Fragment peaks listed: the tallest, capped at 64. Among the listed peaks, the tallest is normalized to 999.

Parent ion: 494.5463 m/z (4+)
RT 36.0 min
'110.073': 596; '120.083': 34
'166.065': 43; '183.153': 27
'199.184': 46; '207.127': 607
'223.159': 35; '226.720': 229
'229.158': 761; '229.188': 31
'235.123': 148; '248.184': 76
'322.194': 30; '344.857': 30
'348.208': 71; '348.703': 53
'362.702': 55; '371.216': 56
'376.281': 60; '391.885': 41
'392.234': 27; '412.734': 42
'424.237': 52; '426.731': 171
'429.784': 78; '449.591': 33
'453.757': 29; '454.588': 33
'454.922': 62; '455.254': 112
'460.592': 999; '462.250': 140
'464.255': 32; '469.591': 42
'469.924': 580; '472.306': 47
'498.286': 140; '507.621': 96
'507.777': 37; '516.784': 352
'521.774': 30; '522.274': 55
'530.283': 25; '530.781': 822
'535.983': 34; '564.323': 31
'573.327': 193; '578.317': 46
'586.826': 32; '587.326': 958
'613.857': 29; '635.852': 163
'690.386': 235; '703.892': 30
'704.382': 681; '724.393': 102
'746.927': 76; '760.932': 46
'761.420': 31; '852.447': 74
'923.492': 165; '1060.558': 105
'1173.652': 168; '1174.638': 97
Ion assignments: 229.158 y2 +PL, 472.306 b2 +(tmt)-LE, 587.326 b3 +D, 724.393 b4 +H, 362.702 b4++, 852.447 b5 +Q, 426.731 b5++, 923.492 b6 +A, 462.250 b6++, 1060.558 b7 +H, 530.781 b7++, 1173.652 b8 +L, 391.885 b8+++, 635.852 b9++ +P, 424.237 b9+++, 704.382 b10++ +H, 469.924 b10+++, 760.932 b11++ +L, 507.621 b11+++, 521.774 b7-H2O++, 522.274 b7-NH3++, 578.317 b8-H2O++, 207.127 internal-PH-CO, 235.123 internal-PH, 322.194 internal-AHL, 348.208 internal-HLP, 110.073 imm. H, 1174.638 b8 isotope
Match: (tmt)-LEDHQAHLPHLILPL
Match confidence: 99%
Not ruled out: none found
PTMs: a TMT 6/10/11-plex tag on the N-terminus; Formula: C89[13C]4H148N23[15N]O23; Mass error: +15.5 ppm; Share of listed intensity explained: 67%; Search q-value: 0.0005; Neutral mass: 1974.156 Da; Specificity: one end was not made by the enzyme

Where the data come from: Organism(s): Arabidopsis thaliana. Conditions of this sample: material: whole seedlings. The peptides come from proteins digested with trypsin. Instrument: Q Exactive, HCD.